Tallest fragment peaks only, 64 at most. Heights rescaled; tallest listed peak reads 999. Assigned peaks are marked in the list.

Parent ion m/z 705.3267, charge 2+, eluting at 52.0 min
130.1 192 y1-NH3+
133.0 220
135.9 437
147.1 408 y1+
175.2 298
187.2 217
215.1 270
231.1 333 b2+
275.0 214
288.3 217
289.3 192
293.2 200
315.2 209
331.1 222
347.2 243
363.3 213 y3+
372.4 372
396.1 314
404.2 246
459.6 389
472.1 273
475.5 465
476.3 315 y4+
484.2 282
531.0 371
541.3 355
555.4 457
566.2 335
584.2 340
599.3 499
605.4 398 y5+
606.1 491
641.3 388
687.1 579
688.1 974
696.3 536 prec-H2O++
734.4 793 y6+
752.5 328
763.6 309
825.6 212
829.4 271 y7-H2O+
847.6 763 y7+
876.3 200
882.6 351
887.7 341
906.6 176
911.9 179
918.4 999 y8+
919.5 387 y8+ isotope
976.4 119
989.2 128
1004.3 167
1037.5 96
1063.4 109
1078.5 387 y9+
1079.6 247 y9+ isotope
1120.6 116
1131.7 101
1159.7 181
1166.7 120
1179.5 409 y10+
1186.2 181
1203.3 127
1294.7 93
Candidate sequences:
1) ETTC(cam)AIEELSEK, probability 0.99
Modified residues: carbamidomethylation on C4
Calculated monoisotopic mass: 1408.6392 Da
Error: -0.2 ppm
Intensity explained: 33%
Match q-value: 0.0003
Source protein: Titin isoform X1 (ttn.1, A0AC58GHJ4)
Residues: 21764-21775
Organism: Danio rerio
Neutral mass: 1408.639 Da

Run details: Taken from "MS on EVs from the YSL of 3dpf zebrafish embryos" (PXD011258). Source species: Danio rerio. The sample: material: extracellular vesicles. Proteolysis: trypsin. Spectra were acquired by HCD fragmentation; the instrument was LTQ Orbitrap. The fragment scans are low resolution (about ±0.5 m/z).